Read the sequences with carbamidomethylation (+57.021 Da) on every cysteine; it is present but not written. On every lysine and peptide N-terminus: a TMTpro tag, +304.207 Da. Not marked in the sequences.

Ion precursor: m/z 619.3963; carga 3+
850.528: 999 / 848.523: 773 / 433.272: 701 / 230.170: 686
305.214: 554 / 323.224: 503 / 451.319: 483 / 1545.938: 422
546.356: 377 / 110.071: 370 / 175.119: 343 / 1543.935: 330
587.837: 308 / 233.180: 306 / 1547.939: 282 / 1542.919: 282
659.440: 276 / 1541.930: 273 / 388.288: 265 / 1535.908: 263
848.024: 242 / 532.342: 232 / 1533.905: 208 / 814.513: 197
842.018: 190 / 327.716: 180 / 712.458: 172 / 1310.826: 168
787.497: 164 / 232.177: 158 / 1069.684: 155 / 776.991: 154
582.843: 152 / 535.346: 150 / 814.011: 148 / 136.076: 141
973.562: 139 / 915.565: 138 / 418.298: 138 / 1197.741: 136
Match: QILQGEKK [99%]
Chemical formula: C65[13C]21H149N15[15N]6O22
Monoisotopic mass: 1855.1713 Da
Precursor mass error: -2.3 ppm
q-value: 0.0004
Species: Homo sapiens
Neutral mass: 1855.167 Da
Stretches of unproven order: G5-E6
Peak identities:
850.528: 999 = n/a / 848.523: 773 = n/a / 433.272: 701 = b1 / 230.170: 686 = n/a
305.214: 554 = whole tag / 323.224: 503 = n/a / 451.319: 483 = y1 / 1545.938: 422 = n/a
546.356: 377 = b2 / 110.071: 370 = n/a / 175.119: 343 = n/a / 1543.935: 330 = n/a
587.837: 308 = n/a / 233.180: 306 = n/a / 1547.939: 282 = n/a / 1542.919: 282 = n/a
659.440: 276 = b3 / 1541.930: 273 = n/a / 388.288: 265 = n/a / 1535.908: 263 = n/a
848.024: 242 = n/a / 532.342: 232 = n/a / 1533.905: 208 = n/a / 814.513: 197 = n/a
842.018: 190 = n/a / 327.716: 180 = n/a / 712.458: 172 = y7++ / 1310.826: 168 = y6
787.497: 164 = b4 / 232.177: 158 = n/a / 1069.684: 155 = y4 / 776.991: 154 = n/a
582.843: 152 = n/a / 535.346: 150 = y4++ / 814.011: 148 = n/a / 136.076: 141 = n/a
973.562: 139 = b6 / 915.565: 138 = n/a / 418.298: 138 = n/a / 1197.741: 136 = y5

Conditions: Sample origin: Homo sapiens. Digested with trypsin. Fragmentation by HCD; spectra measured on Orbitrap Exploris 480.